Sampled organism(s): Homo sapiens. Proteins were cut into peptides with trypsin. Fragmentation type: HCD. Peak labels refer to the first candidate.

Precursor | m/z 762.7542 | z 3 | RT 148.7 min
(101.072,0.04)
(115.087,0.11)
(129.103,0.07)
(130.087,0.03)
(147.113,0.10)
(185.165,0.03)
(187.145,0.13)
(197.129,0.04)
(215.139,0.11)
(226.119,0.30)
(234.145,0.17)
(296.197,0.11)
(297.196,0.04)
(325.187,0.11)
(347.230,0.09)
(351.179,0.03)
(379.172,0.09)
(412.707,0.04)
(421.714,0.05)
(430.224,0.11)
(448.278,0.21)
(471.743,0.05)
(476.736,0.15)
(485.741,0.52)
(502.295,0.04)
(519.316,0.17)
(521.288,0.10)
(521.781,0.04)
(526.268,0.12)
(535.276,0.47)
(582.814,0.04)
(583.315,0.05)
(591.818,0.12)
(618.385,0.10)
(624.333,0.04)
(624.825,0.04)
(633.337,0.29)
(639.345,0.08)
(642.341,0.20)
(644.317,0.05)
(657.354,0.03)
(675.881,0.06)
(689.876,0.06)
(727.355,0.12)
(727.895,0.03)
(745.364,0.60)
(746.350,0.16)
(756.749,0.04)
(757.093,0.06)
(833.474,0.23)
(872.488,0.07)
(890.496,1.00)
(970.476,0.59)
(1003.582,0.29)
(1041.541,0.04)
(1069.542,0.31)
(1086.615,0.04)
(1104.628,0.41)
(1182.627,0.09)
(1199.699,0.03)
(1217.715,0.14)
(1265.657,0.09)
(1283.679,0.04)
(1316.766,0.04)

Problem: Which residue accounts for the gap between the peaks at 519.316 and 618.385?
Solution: Gap of 99.069 observed, consistent with residue mass 99.068 for valine (V).

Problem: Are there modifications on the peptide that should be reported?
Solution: No, none to report.

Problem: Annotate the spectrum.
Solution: 147.113 = y1, 234.145 = y2, 347.230 = y3, 448.278 = y4, 519.316 = y5, 618.385 = y6, 833.474 = y8, 890.496 = y9, 1003.582 = y10, 502.295 = y10^2, 1104.628 = y11, 1217.715 = y12, 379.172 = b4, 644.317 = b7, 745.364 = b8, 421.714 = b9^2, 970.476 = b10, 485.741 = b10^2, 1069.542 = b11, 535.276 = b11^2, 1182.627 = b12, 591.818 = b12^2, 1283.679 = b13, 642.341 = b13^2, 129.103 = y1-18, 130.087 = y1-17, 872.488 = y9-18, 1086.615 = y11-18, 1199.699 = y12-18, 727.355 = b8-18, 412.707 = b9-18^2, 476.736 = b10-18^2, 526.268 = b11-18^2, 582.814 = b12-18^2, 1265.657 = b13-18, 633.337 = b13-18^2, 689.876 = b14-18^2, 351.179 = a4, 756.749 = precursor-18^3, 187.145 = LT-28 internal, 197.129 = LT-18 internal, 215.139 = LT internal, 226.119 = PQ internal, 325.187 = PQV internal, 101.072 = Q immonium, 583.315 = b12-18^2 13C

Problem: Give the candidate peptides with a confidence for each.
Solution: {"SGPHPPATPQVLTIGSQVATLSK": "very high"}

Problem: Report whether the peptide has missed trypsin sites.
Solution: Missed sites: 0.

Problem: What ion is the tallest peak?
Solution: The peak at m/z 890.496 comes from y9, that is, the last 9 residues (GSQVATLSK), charge 1+.

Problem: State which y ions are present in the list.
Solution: y1, y2, y3, y4, y5, y6, y8, y9, y10, y11 and y12.

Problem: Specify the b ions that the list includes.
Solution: b4, b7, b8, b9, b10, b11, b12 and b13.